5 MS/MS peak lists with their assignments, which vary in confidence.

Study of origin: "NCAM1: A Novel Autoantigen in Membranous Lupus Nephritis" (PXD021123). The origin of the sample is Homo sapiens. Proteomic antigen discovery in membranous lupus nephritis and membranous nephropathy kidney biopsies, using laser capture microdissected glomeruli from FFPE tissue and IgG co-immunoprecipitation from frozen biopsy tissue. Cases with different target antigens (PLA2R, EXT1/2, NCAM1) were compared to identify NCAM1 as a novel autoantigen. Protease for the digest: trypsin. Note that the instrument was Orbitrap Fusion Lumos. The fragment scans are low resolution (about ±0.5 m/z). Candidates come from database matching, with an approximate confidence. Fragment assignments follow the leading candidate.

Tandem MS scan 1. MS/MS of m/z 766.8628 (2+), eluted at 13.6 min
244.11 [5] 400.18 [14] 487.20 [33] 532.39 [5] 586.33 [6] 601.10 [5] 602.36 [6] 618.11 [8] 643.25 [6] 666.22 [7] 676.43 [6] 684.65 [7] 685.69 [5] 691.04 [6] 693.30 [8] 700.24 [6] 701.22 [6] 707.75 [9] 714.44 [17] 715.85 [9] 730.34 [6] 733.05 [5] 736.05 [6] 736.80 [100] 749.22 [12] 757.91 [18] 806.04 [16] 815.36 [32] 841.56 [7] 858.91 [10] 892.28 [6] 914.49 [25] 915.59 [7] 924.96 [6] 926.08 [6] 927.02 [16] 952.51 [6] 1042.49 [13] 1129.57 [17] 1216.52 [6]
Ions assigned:
y5	532.39
b2	244.11
b4	487.20
b5	602.36
b6	701.22
b10	1129.57
b11	1216.52
y6-NH3	643.25
y8-NH3	815.36
y9-NH3	914.49
a7	730.34
p-H2O++	757.91
y9-NH3 isotope	915.59
Rank 1: DQENDVGDKQSAVK
Probability: 90%
Calculated monoisotopic mass: 1531.7114 Da | Mass error: -0.2 ppm | Share of listed intensity explained: 35% | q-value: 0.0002 | Order not fixed by the main ion series: D1-Q2, E3-N4, G7-K9, A12-K14

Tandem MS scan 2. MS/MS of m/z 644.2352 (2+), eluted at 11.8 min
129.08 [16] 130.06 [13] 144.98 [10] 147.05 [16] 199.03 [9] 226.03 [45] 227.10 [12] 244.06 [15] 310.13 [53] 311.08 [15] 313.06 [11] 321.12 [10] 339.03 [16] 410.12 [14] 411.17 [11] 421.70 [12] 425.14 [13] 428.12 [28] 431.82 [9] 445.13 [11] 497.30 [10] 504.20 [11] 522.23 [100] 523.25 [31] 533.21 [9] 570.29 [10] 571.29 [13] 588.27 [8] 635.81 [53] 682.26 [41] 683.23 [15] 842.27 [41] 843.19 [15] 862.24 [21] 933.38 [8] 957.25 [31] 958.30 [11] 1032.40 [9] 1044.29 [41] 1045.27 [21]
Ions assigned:
y1	147.05
y2	310.13
y3	425.14
y4	522.23
y5	682.26
y6	842.27
y6++	421.70
y7	957.25
y8	1044.29
b2	244.06
y1-H2O	129.08
y4-H2O	504.20
b2-H2O	226.03
b3-H2O	313.06
b4-H2O	428.12
y4 isotope	523.25
y5 isotope	683.23
y6 isotope	843.19
y7 isotope	958.30
y8 isotope	1045.27
Rank 1: ENSDC[+57.0215]C[+57.0215]PDYK
Probability: 99%
Calculated monoisotopic mass: 1286.4544 Da | Mass error: +1.2 ppm | Share of listed intensity explained: 68% | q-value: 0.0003 | Order not fixed by the main ion series: E1-N2

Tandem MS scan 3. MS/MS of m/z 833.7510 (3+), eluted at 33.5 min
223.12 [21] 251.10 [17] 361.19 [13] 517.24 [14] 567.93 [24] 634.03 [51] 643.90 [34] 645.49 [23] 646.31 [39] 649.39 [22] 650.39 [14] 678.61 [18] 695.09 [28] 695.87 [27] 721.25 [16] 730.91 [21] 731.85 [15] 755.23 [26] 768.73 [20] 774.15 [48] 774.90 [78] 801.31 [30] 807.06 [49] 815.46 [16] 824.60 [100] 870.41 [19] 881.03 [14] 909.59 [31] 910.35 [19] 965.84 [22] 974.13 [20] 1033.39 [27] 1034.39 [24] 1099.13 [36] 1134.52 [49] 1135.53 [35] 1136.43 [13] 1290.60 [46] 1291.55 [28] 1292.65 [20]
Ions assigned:
y12++	634.03
b4++	251.10
b7	824.60
y7-H2O	755.23
Rank 1: [+42.0106]-RTEAQVPALQPPEPGLEGAM[+15.9949]GHR
Probability: 35%

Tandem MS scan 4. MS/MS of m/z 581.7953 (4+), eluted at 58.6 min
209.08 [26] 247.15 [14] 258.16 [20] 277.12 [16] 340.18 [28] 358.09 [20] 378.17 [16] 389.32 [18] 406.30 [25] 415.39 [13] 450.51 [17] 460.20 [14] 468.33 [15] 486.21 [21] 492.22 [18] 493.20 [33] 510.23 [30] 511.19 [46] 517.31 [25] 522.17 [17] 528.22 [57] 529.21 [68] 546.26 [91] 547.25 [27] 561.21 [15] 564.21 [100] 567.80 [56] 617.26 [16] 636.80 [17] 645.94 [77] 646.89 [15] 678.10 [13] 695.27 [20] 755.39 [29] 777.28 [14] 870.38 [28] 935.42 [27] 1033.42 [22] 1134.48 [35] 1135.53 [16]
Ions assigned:
y3	406.30
y4	493.20
y4++	247.15
y9	1033.42
y9++	517.31
y12++	645.94
b8	935.42
b8++	468.33
b10++	561.21
y2-NH3	258.16
y12-H2O++	636.80
b5-H2O	529.21
Rank 1: NPVVHKEMVSLGDSNSHSMKK
Probability: 90%
Calculated monoisotopic mass: 2323.1413 Da | Mass error: +4.6 ppm | Share of listed intensity explained: 30% | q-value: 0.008 | Order not fixed by the main ion series: N1-M8, L11-G12, D13-H17, M19-K21

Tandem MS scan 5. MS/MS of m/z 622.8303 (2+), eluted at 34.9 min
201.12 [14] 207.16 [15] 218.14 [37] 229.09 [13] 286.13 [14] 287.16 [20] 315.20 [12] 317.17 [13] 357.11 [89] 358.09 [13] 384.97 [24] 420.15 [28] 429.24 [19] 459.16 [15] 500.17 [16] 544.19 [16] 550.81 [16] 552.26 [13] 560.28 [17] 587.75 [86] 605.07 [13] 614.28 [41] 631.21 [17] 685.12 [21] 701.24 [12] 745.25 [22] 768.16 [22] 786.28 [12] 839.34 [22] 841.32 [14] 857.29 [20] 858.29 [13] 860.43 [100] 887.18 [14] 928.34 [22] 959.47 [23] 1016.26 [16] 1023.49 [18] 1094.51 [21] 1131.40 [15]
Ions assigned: no ion series assigned
Rank 1: none found